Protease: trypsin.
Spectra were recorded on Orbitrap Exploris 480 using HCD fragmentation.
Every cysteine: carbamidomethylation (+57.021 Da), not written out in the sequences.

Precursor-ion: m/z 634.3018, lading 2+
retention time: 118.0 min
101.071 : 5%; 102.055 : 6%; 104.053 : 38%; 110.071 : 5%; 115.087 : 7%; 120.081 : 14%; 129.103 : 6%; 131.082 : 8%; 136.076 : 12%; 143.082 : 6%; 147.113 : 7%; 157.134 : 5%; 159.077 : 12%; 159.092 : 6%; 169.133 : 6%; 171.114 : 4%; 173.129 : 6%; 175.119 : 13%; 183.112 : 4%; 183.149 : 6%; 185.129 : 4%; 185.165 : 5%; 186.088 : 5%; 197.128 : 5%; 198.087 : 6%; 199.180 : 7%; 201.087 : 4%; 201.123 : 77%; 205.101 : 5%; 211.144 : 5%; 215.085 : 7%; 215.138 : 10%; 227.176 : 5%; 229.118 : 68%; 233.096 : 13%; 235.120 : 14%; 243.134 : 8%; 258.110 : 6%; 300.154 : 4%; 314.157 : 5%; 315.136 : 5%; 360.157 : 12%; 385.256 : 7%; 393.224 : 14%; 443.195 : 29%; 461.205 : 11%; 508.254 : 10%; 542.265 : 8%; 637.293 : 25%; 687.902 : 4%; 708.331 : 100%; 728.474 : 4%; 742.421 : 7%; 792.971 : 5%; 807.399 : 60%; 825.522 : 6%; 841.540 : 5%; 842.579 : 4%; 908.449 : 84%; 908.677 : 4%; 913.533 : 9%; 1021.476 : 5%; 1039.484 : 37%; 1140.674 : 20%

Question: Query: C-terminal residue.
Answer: Residue: arginine (R).

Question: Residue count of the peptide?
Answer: Residue count: 11.

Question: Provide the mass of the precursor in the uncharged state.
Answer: Computed: 1266.589 Da. Method: (m/z − 1.00728) × 2.

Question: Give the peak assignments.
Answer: y1 = 175.119 | y3 = 393.224 | y4 = 508.254 | y5 = 637.293 | y6 = 708.331 | y7 = 807.399 | y8 = 908.449 | y9 = 1039.484 | b2 = 229.118 | b3 = 360.157 | b4 = 461.205 | y9-H2O = 1021.476 | b4-H2O = 443.195 | b5-H2O = 542.265 | a2 = 201.123 | internal-VA = 171.114 | internal-AE = 201.087 | internal-MT-CO = 205.101 | internal-MT-H2O = 215.085 | internal-MT = 233.096 | internal-VAE = 300.154 | imm(E) = 102.055 | imm(M) = 104.053 | imm(F) = 120.081

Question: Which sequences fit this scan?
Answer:
1) DLMTVAEDFAR | 0.99